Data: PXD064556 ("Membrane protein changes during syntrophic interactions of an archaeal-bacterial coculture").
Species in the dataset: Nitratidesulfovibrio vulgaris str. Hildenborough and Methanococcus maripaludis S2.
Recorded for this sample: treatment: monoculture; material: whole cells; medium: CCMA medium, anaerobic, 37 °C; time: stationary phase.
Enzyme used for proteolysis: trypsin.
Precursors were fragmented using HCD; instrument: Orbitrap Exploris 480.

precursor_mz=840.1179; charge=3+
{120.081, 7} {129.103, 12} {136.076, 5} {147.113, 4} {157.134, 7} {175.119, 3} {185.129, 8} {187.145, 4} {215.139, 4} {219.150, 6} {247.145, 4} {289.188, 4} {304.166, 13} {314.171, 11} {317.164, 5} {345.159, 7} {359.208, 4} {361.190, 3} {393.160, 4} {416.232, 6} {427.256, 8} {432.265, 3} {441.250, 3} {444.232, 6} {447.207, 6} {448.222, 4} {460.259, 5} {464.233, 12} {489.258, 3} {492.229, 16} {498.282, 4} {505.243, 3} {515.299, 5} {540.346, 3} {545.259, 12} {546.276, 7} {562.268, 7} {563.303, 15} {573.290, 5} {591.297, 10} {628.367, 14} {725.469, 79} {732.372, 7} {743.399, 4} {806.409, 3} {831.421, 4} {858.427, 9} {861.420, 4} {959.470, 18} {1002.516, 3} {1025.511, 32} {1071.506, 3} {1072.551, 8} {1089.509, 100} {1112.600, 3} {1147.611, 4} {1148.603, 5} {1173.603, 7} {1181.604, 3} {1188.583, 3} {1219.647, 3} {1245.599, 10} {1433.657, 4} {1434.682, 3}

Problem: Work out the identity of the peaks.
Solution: y1 +K 147.113 | y3 +AA 289.188 | y6 +PEI 628.367 | y7 +D 743.399 | y8 +D 858.427 | y9 +T 959.470 | y10 +L 1072.551 | y11 +T 1173.603 | b2 +AL 185.129 | b3 +E 314.171 | b4 +I 427.256 | b5 +I 540.346 | y1-H2O 129.103 | a2 157.134 | imm. Y 136.076

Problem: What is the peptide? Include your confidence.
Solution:
* ALEIIAKYGEGSLTLTDDPEIAAK, probability 99%
Apparently also in the isolation window: VFGMGVPMEGLGGPM[Oxidation]GK/2 at m/z 840.40, with b2 247.145 | b3 304.166 | y4 448.222 | b5 492.229 | y5 505.243 | y6 562.268 | b6 591.297 | y8 732.372 | y9 861.420 | y11 1089.509 | y12 1188.583 | y13 1245.599 | y15 1433.657